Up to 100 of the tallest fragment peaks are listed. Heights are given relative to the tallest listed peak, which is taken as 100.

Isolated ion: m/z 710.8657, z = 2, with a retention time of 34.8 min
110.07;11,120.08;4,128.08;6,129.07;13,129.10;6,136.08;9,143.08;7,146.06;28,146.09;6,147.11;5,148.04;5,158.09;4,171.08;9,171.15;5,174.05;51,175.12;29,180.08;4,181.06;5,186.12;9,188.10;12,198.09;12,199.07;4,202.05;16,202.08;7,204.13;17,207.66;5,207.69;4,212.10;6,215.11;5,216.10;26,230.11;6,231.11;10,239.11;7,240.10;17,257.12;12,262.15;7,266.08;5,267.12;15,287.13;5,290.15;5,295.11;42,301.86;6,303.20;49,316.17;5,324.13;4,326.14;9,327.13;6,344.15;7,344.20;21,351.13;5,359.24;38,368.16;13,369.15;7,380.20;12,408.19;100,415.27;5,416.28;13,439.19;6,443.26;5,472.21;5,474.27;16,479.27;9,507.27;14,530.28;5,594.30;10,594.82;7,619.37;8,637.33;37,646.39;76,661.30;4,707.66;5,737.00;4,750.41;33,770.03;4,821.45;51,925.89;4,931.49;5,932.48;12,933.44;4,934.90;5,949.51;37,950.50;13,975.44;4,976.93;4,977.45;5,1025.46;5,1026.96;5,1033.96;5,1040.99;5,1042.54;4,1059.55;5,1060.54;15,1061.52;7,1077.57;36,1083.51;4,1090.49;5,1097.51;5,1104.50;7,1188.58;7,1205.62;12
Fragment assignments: y1 = 175.12, y3 = 359.24, y4 = 474.27, y5 = 637.33, y6 = 750.41, y7 = 821.45, y8 = 949.51, y9 = 1077.57, y10 = 1205.62, b2 = 216.10, b3 = 344.15, b4 = 472.21, y1-17 = 158.09, y8-17 = 932.48, y9-18 = 1059.55, y9-17 = 1060.54, y9-18^2 = 530.28, b2-18 = 198.09, b2-17 = 199.07, b3-18 = 326.14, b3-17 = 327.13, a2 = 188.10, Imm-Y = 136.08
Best candidate: NTQQQALYDALR
Estimated probability: 99%
Chemical formula: C60H97N19O21
Precursor mass error: +4.4 ppm
Intensity explained: 33%
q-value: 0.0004
Measured neutral mass: 1419.717 Da

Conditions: Proteins were proteolysed with trypsin. Mass spectrometer: Q Exactive. Fragmentation method: HCD.